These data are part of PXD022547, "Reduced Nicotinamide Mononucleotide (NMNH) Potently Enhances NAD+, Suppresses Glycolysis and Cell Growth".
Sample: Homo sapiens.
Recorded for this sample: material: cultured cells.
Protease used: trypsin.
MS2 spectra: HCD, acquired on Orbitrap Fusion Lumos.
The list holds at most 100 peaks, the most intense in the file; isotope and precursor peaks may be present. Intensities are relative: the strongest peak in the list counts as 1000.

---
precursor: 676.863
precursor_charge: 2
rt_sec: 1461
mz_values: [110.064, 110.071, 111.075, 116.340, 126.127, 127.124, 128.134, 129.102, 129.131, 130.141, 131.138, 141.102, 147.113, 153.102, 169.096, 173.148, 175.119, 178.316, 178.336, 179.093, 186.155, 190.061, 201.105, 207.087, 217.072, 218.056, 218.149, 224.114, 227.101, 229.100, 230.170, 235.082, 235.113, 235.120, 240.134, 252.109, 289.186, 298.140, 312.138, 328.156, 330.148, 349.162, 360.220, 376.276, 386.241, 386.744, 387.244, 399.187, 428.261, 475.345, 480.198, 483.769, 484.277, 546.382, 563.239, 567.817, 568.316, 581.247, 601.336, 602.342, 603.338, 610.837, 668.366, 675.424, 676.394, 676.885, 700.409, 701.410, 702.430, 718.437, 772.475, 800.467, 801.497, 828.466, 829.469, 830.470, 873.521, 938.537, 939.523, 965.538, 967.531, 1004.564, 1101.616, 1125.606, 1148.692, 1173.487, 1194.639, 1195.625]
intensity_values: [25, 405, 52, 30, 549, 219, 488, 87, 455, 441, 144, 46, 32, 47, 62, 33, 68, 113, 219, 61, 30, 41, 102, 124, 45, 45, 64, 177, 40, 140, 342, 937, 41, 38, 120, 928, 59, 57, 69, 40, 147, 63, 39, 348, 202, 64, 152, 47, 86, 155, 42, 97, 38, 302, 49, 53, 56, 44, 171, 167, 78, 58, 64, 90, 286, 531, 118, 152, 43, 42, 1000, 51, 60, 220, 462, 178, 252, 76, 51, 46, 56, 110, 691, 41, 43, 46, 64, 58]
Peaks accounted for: 376.276 (y1 +K[TMT6plex]), 475.345 (y2 +V), 546.382 (y3 +A), 772.475 (y5 +PE), 873.521 (y6 +T), 1004.564 (y7 +M), 1101.616 (y8 +P), 252.109 (b2 +NH), 349.162 (b3 +P), 480.198 (b4 +M), 581.247 (b5 +T), 428.261 (y6-H2O 2+), 610.837 (y9-H2O 2+), 235.082 (b2-NH3), 563.239 (b5-H2O), 224.114 (a2), 201.105 (PM-CO internal), 227.101 (PE internal), 229.100 (PM internal), 235.120 (HP internal), 298.140 (PEA internal), 312.138 (PMT-H2O internal), 330.148 (PMT internal), 399.187 (TPEA internal), 110.071 (imm. H), 230.170 (tag ion), 126.127 (reporter ion), 127.124 (reporter ion), 128.134 (reporter ion), 129.131 (reporter ion), 130.141 (reporter ion), 131.138 (reporter ion), 111.075 (imm. H isotope)
Best candidate: NHPMTPEAVK[TMT6plex]
ID confidence: 0.99
Mods: a TMT 6/10/11-plex tag on K10 | Molecular formula: C56[13C]4H98N15[15N]O17S | Theoretical neutral mass: 1351.7121 Da | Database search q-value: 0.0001 | Protein: Peroxisomal multifunctional enzyme type 2 (HSD17B4, P51659)